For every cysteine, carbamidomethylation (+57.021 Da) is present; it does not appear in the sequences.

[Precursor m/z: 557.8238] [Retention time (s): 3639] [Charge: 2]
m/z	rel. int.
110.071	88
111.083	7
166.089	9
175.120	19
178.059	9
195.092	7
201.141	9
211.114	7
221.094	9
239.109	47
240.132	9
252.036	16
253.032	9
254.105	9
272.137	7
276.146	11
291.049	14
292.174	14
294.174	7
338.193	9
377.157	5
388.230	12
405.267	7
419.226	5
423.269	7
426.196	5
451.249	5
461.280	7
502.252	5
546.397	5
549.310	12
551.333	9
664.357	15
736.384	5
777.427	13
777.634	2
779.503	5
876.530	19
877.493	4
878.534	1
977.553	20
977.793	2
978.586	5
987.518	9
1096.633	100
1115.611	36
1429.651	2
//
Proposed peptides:
- HTVLLYVNR - 99%
PTMs: none | Molecular formula: C51H83N15O13 | Calculated mass: 1113.6295 Da | Error: +3.2 ppm | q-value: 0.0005 | Source protein: Lipoprotein (A0A1Z5KX70) | Species: Ornithodoros moubata | Stretches of unproven order: V7-N8
Identified fragments: 175.120 -> y1; 388.230 -> y3; 276.146 -> y4²⁺; 664.357 -> y5; 777.427 -> y6; 876.530 -> y7; 977.553 -> y8; 239.109 -> b2; 338.193 -> b3; 451.249 -> b4; 272.137 -> y2-NH3; 221.094 -> b2-H2O; 211.114 -> a2; 423.269 -> a4; 549.310 -> precursor-NH3²⁺; 110.071 -> imm H

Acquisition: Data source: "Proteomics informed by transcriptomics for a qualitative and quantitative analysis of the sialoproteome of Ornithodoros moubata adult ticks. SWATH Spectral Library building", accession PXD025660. Biological source: Ornithodoros moubata. Sample details: material: saliva; time: adult, newly moulted, 4 months old; treatment: pilocarpine-stimulated salivation. Cleavage enzyme: trypsin. MS used: TripleTOF 6600.